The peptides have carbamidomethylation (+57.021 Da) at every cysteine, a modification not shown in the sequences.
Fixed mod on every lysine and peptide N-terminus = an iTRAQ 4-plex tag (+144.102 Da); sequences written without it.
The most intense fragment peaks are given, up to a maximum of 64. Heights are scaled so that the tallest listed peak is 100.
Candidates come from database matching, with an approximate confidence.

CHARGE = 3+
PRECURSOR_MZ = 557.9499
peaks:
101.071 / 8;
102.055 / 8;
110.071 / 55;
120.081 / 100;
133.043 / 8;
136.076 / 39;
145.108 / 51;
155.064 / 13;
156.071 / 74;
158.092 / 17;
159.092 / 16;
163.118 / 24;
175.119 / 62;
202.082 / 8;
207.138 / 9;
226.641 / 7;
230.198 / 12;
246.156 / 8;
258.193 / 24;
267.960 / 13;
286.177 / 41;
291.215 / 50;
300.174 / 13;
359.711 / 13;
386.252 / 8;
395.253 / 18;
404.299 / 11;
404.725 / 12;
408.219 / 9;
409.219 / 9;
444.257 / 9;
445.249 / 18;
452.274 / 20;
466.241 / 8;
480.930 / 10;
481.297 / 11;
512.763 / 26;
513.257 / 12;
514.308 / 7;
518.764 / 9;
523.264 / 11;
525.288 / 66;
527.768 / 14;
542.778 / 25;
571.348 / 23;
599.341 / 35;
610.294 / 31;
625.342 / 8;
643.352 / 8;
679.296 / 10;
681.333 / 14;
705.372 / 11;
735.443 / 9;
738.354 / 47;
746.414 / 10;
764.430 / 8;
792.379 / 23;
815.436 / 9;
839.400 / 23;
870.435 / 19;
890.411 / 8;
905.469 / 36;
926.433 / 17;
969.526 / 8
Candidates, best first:
* LHGFFSTGASNFSR 99%
Chemical formula: C73[13C]3H110N21[15N]O21; Calculated monoisotopic mass: 1670.8287 Da; Intensity explained: 47%; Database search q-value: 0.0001; Protein's organism: Mus musculus; Precursor neutral mass: 1670.828 Da; Residues the ladder does not order: F12-S13
Matched peaks:
- 110.071: imm. H
- 120.081: imm. F
- 145.108: whole tag
- 158.092: y_1-NH3
- 175.119: y_1
- 202.082: internal-SN
- 226.641: b_3++
- 230.198: a_1
- 258.193: b_1
- 300.174: b_4++
- 395.253: b_2
- 408.219: b_6-H2O++
- 409.219: y_3
- 452.274: b_3
- 523.264: y_4
- 571.348: a_4
- 599.341: b_4
- 610.294: y_5
- 681.333: y_6
- 738.354: y_7
- 746.414: b_5
- 815.436: b_6-H2O
- 839.400: y_8
- 926.433: y_9

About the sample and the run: Derived from Mus musculus. The sample: material: sperm; itraq mix: Cmtm4 knockout and wild type. The digest was prepared with trypsin. Acquired on Q Exactive.